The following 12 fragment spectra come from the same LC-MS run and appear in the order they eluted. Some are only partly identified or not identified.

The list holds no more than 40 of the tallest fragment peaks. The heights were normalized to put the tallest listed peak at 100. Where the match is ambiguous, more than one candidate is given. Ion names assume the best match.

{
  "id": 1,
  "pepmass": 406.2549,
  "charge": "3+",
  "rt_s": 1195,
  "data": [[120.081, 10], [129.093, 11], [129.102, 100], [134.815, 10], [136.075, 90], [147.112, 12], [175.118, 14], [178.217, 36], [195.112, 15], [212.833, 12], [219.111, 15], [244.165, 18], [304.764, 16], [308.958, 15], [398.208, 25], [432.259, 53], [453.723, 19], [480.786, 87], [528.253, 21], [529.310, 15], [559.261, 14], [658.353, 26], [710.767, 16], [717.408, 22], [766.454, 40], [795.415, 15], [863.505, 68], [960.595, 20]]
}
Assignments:
147.112 → y1
244.165 → y2
766.454 → y7
863.505 → y8
432.259 → y8 2+
480.786 → y9 2+
129.102 → b2 2+
195.112 → internal-PP
Proposed peptides: {"KKPPPRPTAPK": "99%"}
Calculated monoisotopic mass: 1215.7452 Da; Intensity explained: 48%; From protein: Tyrosine-protein phosphatase non-receptor type 23 (PTPN23, Q9H3S7); Protein's organism: Homo sapiens; Precursor neutral mass: 1215.743 Da; Residues whose order the peaks leave open: P5-A9

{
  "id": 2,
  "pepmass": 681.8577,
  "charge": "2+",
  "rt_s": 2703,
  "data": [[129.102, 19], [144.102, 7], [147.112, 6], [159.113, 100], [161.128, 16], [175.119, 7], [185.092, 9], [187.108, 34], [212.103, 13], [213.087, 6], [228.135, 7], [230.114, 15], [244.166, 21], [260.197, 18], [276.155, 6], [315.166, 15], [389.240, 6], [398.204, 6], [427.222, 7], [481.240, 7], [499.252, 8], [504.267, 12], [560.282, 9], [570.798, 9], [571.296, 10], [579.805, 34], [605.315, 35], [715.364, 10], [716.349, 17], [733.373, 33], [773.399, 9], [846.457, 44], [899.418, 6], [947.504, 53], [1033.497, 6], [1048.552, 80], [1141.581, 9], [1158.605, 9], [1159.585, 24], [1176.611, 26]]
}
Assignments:
147.112 → y1
389.240 → y3
504.267 → y4
605.315 → y5
733.373 → y6
846.457 → y7
947.504 → y8
1048.552 → y9
1176.611 → y10
187.108 → b2
315.166 → b3
129.102 → y1-H2O
715.364 → y6-H2O
716.349 → y6-NH3
1158.605 → y10-H2O
1159.585 → y10-NH3
579.805 → y10-H2O 2+
398.204 → b4-H2O
499.252 → b5-H2O
159.113 → a2
212.103 → internal-QT-H2O
228.135 → internal-VQ
230.114 → internal-QT
Proposed peptides: {"SVQTTLQTDE[+14.0157]VK": "40%", "SVQTTLQTDEVK[+14.0157]": "20%"}
Positional isomers that this scan does not fully resolve.
Precursor neutral mass: 1361.701 Da

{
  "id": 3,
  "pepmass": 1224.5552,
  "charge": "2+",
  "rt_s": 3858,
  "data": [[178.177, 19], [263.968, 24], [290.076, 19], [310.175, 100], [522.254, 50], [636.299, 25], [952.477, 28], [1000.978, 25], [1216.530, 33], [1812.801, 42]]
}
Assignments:
310.175 → y2
522.254 → y4
636.299 → y5
952.477 → y16 2+
1000.978 → y17 2+
290.076 → b2
1812.801 → b16
Proposed peptides: {"C[+57.0215]ESAPGC[+57.0215]GVWQRPVIDNPN[+0.9840]YK": "90%"}
Calculated monoisotopic mass: 2447.0998 Da; Intensity explained: 79%; From protein: Calnexin (CANX, P27824); Protein's organism: Homo sapiens; Precursor neutral mass: 2447.096 Da; Residues whose order the peaks leave open: C1-E2, S3-A4, G6-D16, P18-N19, Y20-K21

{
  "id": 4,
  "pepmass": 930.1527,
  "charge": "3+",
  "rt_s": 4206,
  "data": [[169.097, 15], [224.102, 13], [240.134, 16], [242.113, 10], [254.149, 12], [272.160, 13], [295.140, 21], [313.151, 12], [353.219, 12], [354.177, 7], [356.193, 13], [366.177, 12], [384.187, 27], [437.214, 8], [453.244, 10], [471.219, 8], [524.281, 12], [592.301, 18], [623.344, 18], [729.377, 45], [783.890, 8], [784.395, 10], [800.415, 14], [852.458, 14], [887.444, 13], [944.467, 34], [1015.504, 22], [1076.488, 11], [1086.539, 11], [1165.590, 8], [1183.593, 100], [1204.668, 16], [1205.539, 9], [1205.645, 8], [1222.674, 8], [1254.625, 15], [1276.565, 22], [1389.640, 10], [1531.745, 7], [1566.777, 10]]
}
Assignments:
729.377 → y7
800.415 → y8
887.444 → y9
944.467 → y10
1015.504 → y11
1086.539 → y12
1183.593 → y13
592.301 → y13 2+
1254.625 → y14
1566.777 → y18
783.890 → y18 2+
272.160 → b3
1222.674 → b15
1165.590 → y13-H2O
254.149 → b3-H2O
353.219 → b4-H2O
1204.668 → b15-H2O
169.097 → internal-PA
224.102 → internal-PGS-H2O
240.134 → internal-AAP
242.113 → internal-PGS
313.151 → internal-APGS
354.177 → internal-PAGGA
384.187 → internal-PGSAA
453.244 → internal-PAGGAV
784.395 → y18 2+ isotope
Proposed peptides: {"LASVPAGGAVAVSAAPGSAAPAAGSAPAAAE[+14.0157]EK": "20%", "LASVPAGGAVAVSAAPGSAAPAAGSAPAAAEE[+14.0157]K": "20%"}
Positional isomers that this scan does not fully resolve.
Precursor neutral mass: 2787.436 Da

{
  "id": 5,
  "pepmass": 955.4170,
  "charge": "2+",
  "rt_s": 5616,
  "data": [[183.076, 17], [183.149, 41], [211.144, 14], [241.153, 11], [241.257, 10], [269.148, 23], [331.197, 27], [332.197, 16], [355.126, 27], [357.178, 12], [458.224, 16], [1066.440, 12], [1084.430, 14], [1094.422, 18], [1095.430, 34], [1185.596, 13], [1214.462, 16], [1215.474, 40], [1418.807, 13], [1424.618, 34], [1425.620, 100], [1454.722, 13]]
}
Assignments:
331.197 → y3
1084.430 → y9
1215.474 → y10
1425.620 → y12
183.076 → b2-H2O
355.126 → b4-NH3
183.149 → internal-LP-CO
211.144 → internal-LP
Proposed peptides: {"EANGLPIMESN[+0.9840]C[+57.0215]FDPSK": "55%", "EAN[+0.9840]GLPIMESNC[+57.0215]FDPSK": "30%"}
Positional isomers that this scan does not fully resolve.
From protein: NADH dehydrogenase [ubiquinone] 1 beta subcomplex subunit 11, mitochondrial (NDUFB11, Q9NX14); Protein's organism: Homo sapiens; Precursor neutral mass: 1908.819 Da

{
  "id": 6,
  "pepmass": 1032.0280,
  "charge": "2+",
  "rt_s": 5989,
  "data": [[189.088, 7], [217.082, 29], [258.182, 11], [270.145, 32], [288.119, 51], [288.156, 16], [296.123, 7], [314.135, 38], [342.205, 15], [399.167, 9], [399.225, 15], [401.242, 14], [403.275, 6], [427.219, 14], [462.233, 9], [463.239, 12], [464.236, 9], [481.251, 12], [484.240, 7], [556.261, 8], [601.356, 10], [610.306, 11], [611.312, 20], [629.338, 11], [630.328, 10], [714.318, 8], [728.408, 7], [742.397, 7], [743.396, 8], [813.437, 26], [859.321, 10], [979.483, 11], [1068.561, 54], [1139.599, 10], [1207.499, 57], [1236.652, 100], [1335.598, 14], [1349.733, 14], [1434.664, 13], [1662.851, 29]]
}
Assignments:
601.356 → y5
813.437 → y7
1068.561 → y10
1139.599 → y11
1236.652 → y12
1349.733 → y13
1662.851 → y16
217.082 → b2
288.119 → b3
189.088 → a2
296.123 → internal-PTD-H2O
314.135 → internal-PTD
427.219 → internal-LPTD
Proposed peptides: {"SEALPTDLPAPSAPDLTE[+14.0157]PK": "20%", "SEALPTDLPAPSAPDLTEPK[+14.0157]": "5%"}
Positional isomers that this scan does not fully resolve.
Precursor neutral mass: 2062.041 Da

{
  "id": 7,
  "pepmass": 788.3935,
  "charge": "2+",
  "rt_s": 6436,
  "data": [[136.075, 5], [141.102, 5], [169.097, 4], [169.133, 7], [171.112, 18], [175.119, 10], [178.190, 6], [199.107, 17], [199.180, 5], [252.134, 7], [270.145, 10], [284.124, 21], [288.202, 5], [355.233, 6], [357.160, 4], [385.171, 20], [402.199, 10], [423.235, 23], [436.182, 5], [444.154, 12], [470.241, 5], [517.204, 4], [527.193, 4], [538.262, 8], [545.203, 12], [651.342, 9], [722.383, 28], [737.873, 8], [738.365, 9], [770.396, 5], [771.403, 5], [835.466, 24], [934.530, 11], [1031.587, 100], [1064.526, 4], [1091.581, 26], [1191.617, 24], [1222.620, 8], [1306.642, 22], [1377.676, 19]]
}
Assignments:
423.235 → y3
538.262 → y4
651.342 → y5
722.383 → y6
835.466 → y7
934.530 → y8
1031.587 → y9
1191.617 → y10
1306.642 → y11
1377.676 → y12
737.873 → y13 2+
199.107 → b2
270.145 → b3
385.171 → b4
545.203 → b5
252.134 → b3-H2O
527.193 → b5-H2O
171.112 → a2
517.204 → a5
141.102 → internal-PA-CO
169.097 → internal-PA
284.124 → internal-PAD
357.160 → internal-C[+57.0215]PV
444.154 → internal-PADC[+57.0215]
470.241 → internal-C[+57.0215]PVI
Proposed peptides: {"TPADC[+57.0215]PVIAIDSFR[+14.0157]": "30%", "TPADC[+57.0215]PVIAID[+14.0157]SFR": "20%"}
Positional isomers that this scan does not fully resolve.
Precursor neutral mass: 1574.772 Da

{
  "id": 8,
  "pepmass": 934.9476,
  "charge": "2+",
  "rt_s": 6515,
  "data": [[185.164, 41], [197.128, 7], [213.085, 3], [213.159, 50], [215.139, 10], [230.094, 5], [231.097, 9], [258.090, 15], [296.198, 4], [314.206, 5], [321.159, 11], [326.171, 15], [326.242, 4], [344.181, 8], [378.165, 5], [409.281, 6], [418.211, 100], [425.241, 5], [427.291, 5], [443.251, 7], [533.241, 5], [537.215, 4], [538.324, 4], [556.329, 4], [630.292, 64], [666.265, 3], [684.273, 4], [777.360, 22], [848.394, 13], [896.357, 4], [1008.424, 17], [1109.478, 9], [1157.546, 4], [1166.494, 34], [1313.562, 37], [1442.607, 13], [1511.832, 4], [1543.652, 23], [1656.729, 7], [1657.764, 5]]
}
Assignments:
321.159 → y2
418.211 → y3
533.241 → y4
630.292 → y5
777.360 → y6
848.394 → y7
1008.424 → y8
1109.478 → y9
1166.494 → y10
1313.562 → y11
1442.607 → y12
1543.652 → y13
1656.729 → y14
213.159 → b2
326.242 → b3
427.291 → b4
556.329 → b5
409.281 → b4-H2O
538.324 → b5-H2O
185.164 → a2
197.128 → internal-IT-H2O
213.085 → internal-PD
215.139 → internal-IT
231.097 → internal-TE
296.198 → internal-VIT-H2O
314.206 → internal-VIT
326.171 → internal-ITE-H2O
344.181 → internal-ITE
378.165 → internal-TEF
443.251 → internal-VITE
Proposed peptides: {"IVITEFGTC[+57.0215]AFPDPC[+71.0371]K": "75%"}
Precursor neutral mass: 1867.881 Da

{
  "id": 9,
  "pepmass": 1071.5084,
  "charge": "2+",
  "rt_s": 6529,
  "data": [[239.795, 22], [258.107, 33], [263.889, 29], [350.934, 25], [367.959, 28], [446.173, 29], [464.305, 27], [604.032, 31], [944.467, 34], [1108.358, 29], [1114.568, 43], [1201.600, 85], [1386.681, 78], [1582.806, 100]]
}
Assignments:
944.467 → y8
1114.568 → y10
1201.600 → y11
1386.681 → y13
1582.806 → y15
258.107 → b3
446.173 → b5
Proposed peptides: {"AADMGNPVGQSGLGMAYLYGR[+14.0157]": "35%"}
Precursor neutral mass: 2141.002 Da

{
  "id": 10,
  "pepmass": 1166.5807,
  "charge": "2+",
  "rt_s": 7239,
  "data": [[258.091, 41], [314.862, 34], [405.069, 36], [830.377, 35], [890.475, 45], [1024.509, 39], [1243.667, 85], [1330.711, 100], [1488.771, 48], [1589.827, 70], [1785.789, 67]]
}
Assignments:
890.475 → y8
1243.667 → y11
1330.711 → y12
1488.771 → y14
1589.827 → y15
258.091 → internal-PC[+57.0215]
Proposed peptides: {"GEVPC[+57.0215]TVTSASPLE[+14.0157]EATLSELK": "35%"}
Precursor neutral mass: 2331.147 Da

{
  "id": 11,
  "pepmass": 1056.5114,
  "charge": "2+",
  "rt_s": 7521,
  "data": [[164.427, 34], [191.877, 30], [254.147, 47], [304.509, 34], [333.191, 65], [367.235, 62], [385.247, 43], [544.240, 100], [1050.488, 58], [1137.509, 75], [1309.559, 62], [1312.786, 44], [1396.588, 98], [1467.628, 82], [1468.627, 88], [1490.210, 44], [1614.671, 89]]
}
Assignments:
333.191 → y3
1050.488 → y10
1137.509 → y11
1309.559 → y13
1396.588 → y14
1467.628 → y15
1614.671 → y16
385.247 → b4
254.147 → b3-H2O
367.235 → b4-H2O
1468.627 → y15 isotope
Proposed peptides: {"GLTLLFASGDSGAGC[+57.0215]WSVSGR[+14.0157]": "40%"}
Precursor neutral mass: 2111.008 Da

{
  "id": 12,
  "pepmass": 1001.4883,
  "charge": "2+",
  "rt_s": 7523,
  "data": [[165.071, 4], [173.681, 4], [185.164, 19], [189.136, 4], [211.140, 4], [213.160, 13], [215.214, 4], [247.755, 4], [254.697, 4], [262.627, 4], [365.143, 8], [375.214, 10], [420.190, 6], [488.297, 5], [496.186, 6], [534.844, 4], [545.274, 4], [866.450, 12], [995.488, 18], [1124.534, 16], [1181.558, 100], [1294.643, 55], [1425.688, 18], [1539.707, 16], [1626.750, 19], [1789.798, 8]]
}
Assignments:
189.136 → y1
375.214 → y2
488.297 → y3
866.450 → y6
995.488 → y7
1124.534 → y8
1181.558 → y9
1294.643 → y10
1425.688 → y11
1539.707 → y12
1626.750 → y13
1789.798 → y14
213.160 → b2
185.164 → a2
365.143 → internal-YSN
496.186 → internal-YSNM
Proposed peptides: {"VLYSNMLGEENTYLWR[+14.0157]": "90%"}
Calculated monoisotopic mass: 2000.9666 Da; Intensity explained: 89%; From protein: Solute carrier family 25 member 3 (SLC25A3, Q00325); Protein's organism: Homo sapiens; Precursor neutral mass: 2000.962 Da; Residues whose order the peaks leave open: V1-L2, N11-Y13

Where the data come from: In terms of species, the sample is from Homo sapiens. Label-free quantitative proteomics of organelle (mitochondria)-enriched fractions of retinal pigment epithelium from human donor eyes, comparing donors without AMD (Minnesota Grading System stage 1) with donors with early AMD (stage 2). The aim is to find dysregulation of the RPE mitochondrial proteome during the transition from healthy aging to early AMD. Sample conditions: material: retinal pigment epithelium, organelle-enriched fraction; clinical group: early AMD (Minnesota Grading System stage 2). The peptides result from digestion with trypsin. Run on Orbitrap Fusion Lumos.